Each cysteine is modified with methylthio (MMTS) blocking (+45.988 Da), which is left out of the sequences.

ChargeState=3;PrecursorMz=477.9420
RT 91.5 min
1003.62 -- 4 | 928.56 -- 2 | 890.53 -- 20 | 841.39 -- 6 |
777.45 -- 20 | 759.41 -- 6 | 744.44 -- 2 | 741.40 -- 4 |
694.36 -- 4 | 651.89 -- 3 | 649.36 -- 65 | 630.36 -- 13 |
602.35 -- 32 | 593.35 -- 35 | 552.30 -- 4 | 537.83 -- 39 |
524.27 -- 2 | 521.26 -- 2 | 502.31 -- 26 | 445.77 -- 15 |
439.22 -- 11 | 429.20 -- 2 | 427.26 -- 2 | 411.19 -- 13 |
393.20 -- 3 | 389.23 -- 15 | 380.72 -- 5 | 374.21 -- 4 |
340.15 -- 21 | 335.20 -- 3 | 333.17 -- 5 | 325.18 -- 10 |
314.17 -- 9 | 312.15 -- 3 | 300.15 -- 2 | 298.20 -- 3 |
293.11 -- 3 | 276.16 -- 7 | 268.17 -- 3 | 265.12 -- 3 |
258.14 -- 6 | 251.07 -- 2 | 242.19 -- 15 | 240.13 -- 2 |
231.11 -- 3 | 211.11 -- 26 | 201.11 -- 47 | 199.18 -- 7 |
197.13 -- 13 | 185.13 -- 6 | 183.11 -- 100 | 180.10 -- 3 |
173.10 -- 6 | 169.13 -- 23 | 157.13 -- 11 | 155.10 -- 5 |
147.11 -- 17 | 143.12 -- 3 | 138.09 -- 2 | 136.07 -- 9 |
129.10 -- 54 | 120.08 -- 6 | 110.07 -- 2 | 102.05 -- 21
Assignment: EVEAILKPIYEK
Conf.: 0.99
Runners-up: -
Formula: C67H110N14O20
Calculated monoisotopic mass: 1430.8021 Da
Error: +1.5 ppm
Matched intensity: 60%
Residues the ladder does not order: none
Ion assignments:
mz,ion
102.05,a1
129.10,y1-H2O
136.07,immonium Y
147.11,y1
242.19,int LK
258.14,y2-H2O
276.16,y2
293.11,int YE
300.15,int VEA
314.17,int EAI
325.18,y5^2
340.15,b3-H2O
374.21,int PIY
380.72,y6-NH3^2
389.23,y6^2
411.19,b4-H2O
427.26,int EAIL
429.20,b4
439.22,y3
445.77,y7^2
502.31,y8^2
524.27,b5-H2O
537.83,y9^2
552.30,y4
593.35,y10-H2O^2
602.35,y10^2
649.36,y5
651.89,y11^2
777.45,y6
890.53,y7
1003.62,y8

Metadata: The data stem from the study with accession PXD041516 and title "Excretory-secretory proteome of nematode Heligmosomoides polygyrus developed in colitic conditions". Sample species: Heligmosomoides polygyrus bakeri. Sample conditions: material: excretory-secretory products; time: L4 stage (6 days post infection). Peptides were generated by digestion with trypsin. Instrument for these spectra: LTQ Orbitrap Elite.